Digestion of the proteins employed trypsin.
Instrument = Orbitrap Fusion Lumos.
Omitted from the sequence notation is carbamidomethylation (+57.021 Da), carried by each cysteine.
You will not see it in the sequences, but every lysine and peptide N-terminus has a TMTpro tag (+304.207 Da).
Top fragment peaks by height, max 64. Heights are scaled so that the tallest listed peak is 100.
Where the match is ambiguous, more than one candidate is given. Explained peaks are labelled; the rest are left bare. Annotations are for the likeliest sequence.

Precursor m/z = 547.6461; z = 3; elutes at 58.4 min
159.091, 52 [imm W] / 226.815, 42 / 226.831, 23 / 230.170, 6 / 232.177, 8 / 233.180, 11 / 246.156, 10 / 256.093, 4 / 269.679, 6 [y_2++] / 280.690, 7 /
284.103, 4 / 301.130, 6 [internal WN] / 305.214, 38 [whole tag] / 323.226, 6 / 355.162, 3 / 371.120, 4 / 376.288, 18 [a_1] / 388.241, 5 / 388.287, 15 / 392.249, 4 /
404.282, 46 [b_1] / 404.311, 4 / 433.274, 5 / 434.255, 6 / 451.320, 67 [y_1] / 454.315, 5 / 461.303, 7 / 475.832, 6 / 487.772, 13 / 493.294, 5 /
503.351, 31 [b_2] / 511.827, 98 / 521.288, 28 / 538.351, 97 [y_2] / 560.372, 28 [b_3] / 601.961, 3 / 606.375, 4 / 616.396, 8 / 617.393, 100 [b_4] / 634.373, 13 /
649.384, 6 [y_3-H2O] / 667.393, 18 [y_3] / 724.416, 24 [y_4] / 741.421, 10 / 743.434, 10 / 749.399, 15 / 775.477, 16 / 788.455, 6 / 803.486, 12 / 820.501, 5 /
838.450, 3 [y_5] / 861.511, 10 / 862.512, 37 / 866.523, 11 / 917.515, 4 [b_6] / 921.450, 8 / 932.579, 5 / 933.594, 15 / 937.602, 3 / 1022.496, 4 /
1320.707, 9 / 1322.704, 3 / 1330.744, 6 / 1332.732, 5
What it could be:
#1 VVGGWNGESK | very high, 99%
Chemical formula: C61[13C]14H119N15[15N]4O21
Calculated monoisotopic mass: 1639.9179 Da
Explained intensity: 50%
Cleavages seen: 9 of 9